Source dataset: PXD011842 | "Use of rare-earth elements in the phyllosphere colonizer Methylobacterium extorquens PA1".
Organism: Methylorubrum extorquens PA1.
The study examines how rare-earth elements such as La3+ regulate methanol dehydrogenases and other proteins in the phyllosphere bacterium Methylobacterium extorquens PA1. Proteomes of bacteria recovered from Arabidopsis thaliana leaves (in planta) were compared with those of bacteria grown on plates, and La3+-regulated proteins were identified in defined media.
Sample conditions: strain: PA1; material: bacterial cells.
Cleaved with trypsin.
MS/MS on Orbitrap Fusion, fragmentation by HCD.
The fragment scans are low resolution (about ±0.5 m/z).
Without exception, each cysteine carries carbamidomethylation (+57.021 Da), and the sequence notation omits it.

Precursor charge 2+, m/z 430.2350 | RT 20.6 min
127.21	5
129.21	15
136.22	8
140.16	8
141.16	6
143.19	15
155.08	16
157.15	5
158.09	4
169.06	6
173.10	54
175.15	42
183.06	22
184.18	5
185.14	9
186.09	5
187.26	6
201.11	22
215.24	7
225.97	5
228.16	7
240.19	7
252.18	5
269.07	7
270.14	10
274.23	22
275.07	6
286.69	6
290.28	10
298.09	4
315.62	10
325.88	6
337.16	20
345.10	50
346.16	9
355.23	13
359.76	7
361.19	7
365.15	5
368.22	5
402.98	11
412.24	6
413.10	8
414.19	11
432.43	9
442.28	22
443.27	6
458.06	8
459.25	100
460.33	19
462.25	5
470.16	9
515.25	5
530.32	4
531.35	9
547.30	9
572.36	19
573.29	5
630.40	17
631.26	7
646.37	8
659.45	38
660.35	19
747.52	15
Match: EASLNAVR 99%
Molecular formula: C35H62N12O13
Precursor mass error: -0.6 ppm
Intensity explained: 55%
Bonds covered: 6 of 7
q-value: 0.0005
Protein: UDP-N-acetylmuramoyl-tripeptide--D-alanyl-D-alanine ligase (murF, A0AAX3WEB3)
Location: 480-487
Organism: Methylorubrum extorquens
Precursor neutral mass: 858.455 Da
Order not fixed by the main ion series: E1-A2
What each peak is:
127.21	5 "none"
129.21	15 "none"
136.22	8 "none"
140.16	8 "none"
141.16	6 "none"
143.19	15 "none"
155.08	16 "none"
157.15	5 "y1-H2O"
158.09	4 "none"
169.06	6 "none"
173.10	54 "a2"
175.15	42 "y1"
183.06	22 "b2-H2O"
184.18	5 "none"
185.14	9 "none"
186.09	5 "none"
187.26	6 "none"
201.11	22 "b2"
215.24	7 "none"
225.97	5 "none"
228.16	7 "none"
240.19	7 "none"
252.18	5 "none"
269.07	7 "none"
270.14	10 "b3-H2O"
274.23	22 "y2"
275.07	6 "none"
286.69	6 "y5 2+"
290.28	10 "none"
298.09	4 "none"
315.62	10 "none"
325.88	6 "none"
337.16	20 "none"
345.10	50 "y3"
346.16	9 "none"
355.23	13 "none"
359.76	7 "none"
361.19	7 "none"
365.15	5 "none"
368.22	5 "none"
402.98	11 "none"
412.24	6 "none"
413.10	8 "none"
414.19	11 "none"
432.43	9 "none"
442.28	22 "y4-NH3"
443.27	6 "y4-NH3 isotope"
458.06	8 "none"
459.25	100 "y4"
460.33	19 "y4 isotope"
462.25	5 "none"
470.16	9 "none"
515.25	5 "b5"
530.32	4 "none"
531.35	9 "none"
547.30	9 "none"
572.36	19 "y5"
573.29	5 "y5 isotope"
630.40	17 "none"
631.26	7 "none"
646.37	8 "none"
659.45	38 "y6"
660.35	19 "y6 isotope"
747.52	15 "none"